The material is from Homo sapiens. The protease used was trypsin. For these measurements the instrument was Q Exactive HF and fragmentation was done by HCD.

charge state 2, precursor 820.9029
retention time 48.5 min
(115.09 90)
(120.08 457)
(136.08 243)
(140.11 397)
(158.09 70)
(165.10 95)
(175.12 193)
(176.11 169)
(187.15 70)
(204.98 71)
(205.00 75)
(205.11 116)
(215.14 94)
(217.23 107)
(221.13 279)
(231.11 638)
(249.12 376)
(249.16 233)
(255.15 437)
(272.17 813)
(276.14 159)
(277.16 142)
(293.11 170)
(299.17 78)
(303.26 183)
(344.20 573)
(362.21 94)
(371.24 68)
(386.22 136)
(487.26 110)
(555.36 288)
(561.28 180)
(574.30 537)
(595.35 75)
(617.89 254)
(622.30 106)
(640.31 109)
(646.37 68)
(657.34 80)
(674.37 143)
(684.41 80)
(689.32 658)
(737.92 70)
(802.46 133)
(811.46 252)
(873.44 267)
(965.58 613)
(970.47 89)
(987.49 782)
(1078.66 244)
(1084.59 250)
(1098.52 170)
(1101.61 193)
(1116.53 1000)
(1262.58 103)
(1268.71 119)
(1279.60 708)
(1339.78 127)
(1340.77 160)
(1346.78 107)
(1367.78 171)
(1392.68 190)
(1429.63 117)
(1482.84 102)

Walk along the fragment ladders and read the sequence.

Precursor m/z = 820.9029, charge = 2+, neutral mass = 1639.791 Da.

y series, C-terminal residue first, counted from water plus a proton (19.018):
y1 175.12: +156.10 = R
y2 272.17: +97.05 = P
y3 386.22: +114.05 = N
y4 487.26: +101.04 = T
y5 574.30: +87.04 = S
y6 689.32: +115.02 = D
y(n) 873.44: +184.12 = a gap that could be A + L/I
y(n) 987.49: +114.05 = N
y(n) 1116.53: +129.04 = E
y(n) 1279.60: +163.07 = Y
y(n) 1392.68: +113.08 = L/I
What is left from the last y ion to MH+: 248.12 = a gap that could be F + T

b ladder as read from the N-terminus, with a proton (1.007) as the base:
b2 249.12: +248.11 = a gap that could be F + T
b3 362.21: +113.09 = L/I

What the steps support is [248.11]LYEN[184.12]DSTNPR; they leave the rest open. Each L may be isoleucine.

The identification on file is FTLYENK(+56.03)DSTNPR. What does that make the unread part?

- FT: calculated 248.116, observed 248.11
- K(+56.03): calculated 184.121, observed 184.12
Whole peptide: calculated 1639.784 Da, measured 1639.791.

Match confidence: 90%
Annotated peaks: imm(F) at 120.08, imm(Y) at 136.08, y1-NH3 at 158.09, y1 at 175.12, internal TL-CO at 187.15, internal TL at 215.14, a2 at 221.13, b2-H2O at 231.11, b2 at 249.12, internal LY-CO at 249.16, y2-NH3 at 255.15, y2 at 272.17, internal LY at 277.16, internal YE at 293.11, internal NK(+56.03) at 299.17, b3-H2O at 344.20, b3 at 362.21, y3 at 386.22, y4 at 487.26, y5 at 574.30, y10^2+ at 640.31, y6 at 689.32, y7 at 873.44, y8-NH3 at 970.47, y8 at 987.49, y9-H2O at 1098.52, y9 at 1116.53, y10-NH3 at 1262.58, y10 at 1279.60, y11 at 1392.68